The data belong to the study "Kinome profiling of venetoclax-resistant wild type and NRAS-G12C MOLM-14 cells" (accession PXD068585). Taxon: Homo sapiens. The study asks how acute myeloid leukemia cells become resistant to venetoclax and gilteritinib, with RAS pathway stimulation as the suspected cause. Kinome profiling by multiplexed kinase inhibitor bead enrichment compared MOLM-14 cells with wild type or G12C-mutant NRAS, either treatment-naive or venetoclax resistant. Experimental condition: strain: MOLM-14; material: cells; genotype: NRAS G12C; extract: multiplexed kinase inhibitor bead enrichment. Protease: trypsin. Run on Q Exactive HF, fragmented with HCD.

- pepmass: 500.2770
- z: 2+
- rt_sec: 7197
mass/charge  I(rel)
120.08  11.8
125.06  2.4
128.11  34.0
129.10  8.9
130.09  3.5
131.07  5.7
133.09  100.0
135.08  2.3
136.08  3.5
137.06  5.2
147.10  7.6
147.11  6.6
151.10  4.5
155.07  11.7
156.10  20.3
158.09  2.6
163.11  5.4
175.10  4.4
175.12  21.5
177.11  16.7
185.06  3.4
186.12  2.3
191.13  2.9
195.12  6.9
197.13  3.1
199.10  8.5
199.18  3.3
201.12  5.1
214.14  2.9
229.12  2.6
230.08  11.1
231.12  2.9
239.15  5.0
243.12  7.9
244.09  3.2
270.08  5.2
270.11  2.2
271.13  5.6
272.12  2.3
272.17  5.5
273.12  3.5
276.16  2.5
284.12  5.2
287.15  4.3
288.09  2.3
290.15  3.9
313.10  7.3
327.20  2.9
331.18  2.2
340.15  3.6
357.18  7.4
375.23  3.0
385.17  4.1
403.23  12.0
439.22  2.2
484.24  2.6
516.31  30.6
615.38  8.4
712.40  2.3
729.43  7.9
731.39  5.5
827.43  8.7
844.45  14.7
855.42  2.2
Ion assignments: 128.11 -> a1; 156.10 -> b1; 158.09 -> y1-NH3; 175.12 -> y1; 271.13 -> b2; 273.12 -> y2-NH3; 290.15 -> y2; 327.20 -> internal-NVL; 357.18 -> a3; 385.17 -> b3; 403.23 -> y3; 484.24 -> b4; 516.31 -> y4; 615.38 -> y5; 712.40 -> y6-NH3; 729.43 -> y6; 827.43 -> y7-NH3; 844.45 -> y7
Call: [+42.0106]-LDNVLLDR
Confidence: 90%
Alternatives: -
Modifications: acetylation on the N-terminus
Molecular formula: C43H74N12O15
Calculated mass: 998.5397 Da
Precursor error: -0.2 ppm
Bonds covered: 7 of 7
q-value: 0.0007
Source protein: Protein kinase C delta type (PRKCD, Q05655)
Position in protein: 476-483
Species: Homo sapiens
Order taken from the database: none